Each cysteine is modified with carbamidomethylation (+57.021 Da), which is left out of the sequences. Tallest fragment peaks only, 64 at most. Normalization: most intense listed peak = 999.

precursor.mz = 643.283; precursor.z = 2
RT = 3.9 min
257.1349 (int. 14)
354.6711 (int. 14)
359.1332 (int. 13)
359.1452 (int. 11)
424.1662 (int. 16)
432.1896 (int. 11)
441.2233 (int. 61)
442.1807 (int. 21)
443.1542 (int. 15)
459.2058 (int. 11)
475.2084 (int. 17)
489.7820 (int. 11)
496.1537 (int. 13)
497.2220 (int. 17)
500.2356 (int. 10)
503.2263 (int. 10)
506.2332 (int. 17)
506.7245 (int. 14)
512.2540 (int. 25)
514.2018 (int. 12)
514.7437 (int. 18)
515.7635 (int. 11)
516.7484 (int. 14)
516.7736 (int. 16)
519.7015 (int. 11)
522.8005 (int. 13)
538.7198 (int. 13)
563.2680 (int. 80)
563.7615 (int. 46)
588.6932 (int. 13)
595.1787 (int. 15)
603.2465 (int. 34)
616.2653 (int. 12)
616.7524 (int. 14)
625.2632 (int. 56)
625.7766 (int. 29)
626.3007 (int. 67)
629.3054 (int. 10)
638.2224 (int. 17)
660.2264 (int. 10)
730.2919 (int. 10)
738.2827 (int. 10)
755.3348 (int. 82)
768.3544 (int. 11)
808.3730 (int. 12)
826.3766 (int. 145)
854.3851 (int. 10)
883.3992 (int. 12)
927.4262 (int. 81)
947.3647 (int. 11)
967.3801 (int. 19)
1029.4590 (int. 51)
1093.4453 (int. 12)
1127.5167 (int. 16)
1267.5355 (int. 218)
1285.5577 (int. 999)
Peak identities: [(1285.56, "prec"), (826.38, "y7"), (755.33, "y6"), (927.43, "y8"), (563.27, "y10^2+"), (626.30, "y5"), (441.22, "y3"), (512.25, "y4"), (442.18, "b4-H2O"), (514.74, "y9^2+"), (506.23, "y9-NH3^2+"), (359.13, "b3"), (1093.45, "b10-H2O"), (808.37, "y7-H2O"), (500.24, "int. PTTAE")]
ID: CPTTAENAHER - 99%
PTMs: only the fixed ones; Molecular formula: C50H80N18O20S; Calculated monoisotopic mass: 1284.5517 Da; Cleavages seen: 8 of 10; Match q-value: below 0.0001; Protein's organism: Akkermansia muciniphila

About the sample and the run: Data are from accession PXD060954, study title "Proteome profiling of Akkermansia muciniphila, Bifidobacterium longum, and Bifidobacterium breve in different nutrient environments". Material from Akkermansia muciniphila ATCC BAA-835 was analysed. Experimental condition: strain: ATCC BAA-835; treatment: monoculture; medium: BHI base medium; material: cell pellet; time: 24 h. The digesting enzyme was trypsin. Acquisition instrument: timsTOF Pro.